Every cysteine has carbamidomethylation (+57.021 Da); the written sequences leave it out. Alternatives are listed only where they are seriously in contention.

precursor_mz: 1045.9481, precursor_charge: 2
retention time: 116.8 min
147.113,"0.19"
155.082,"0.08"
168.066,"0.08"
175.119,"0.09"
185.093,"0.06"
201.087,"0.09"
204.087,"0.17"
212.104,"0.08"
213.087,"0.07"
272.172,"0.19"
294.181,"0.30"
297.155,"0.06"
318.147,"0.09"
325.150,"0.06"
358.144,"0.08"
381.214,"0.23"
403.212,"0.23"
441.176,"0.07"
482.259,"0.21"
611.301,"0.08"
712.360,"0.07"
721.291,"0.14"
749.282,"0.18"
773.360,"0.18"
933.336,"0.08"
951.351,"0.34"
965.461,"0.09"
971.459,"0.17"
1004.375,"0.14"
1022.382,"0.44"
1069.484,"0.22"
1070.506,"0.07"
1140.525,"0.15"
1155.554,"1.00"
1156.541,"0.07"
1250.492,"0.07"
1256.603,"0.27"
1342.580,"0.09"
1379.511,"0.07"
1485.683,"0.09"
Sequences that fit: {"(pyro)-QNVDGDHSDAPMETETSFK": "secure, 99%"}
PTMs: cyclisation to pyroglutamate on the N-terminus
Calculated monoisotopic mass: 2089.8535 Da
Bond coverage: 11 of 18
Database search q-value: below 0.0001
Source protein: Heat shock protein family A (Hsp70) member 4 like (HSPA4L, A0ABI7XGG8)
Protein positions: 631-649
Taxon: Felis catus
Order not shown by the fragments: Q1-V3, D4-H7, S8-D9, P11-M12
Identified fragments: y1 147.113, y2 294.181, y3 381.214, y4 482.259, y5 611.301, y6 712.360, y9 1069.484, y10 1140.525, y12 1342.580, b3 325.150, b7 749.282, b9 951.351, b10 1022.382, b12 1250.492, b13 1379.511, b9-H2O 933.336, b10-H2O 1004.375, a3 297.155, a7 721.291, internal PME 358.144

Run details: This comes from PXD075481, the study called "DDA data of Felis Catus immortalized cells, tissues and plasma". Organism: Felis catus. Experimental condition: material: brain tissue; health: healthy. Digested with trypsin. Fragmentation: HCD; instrument: Q Exactive HF.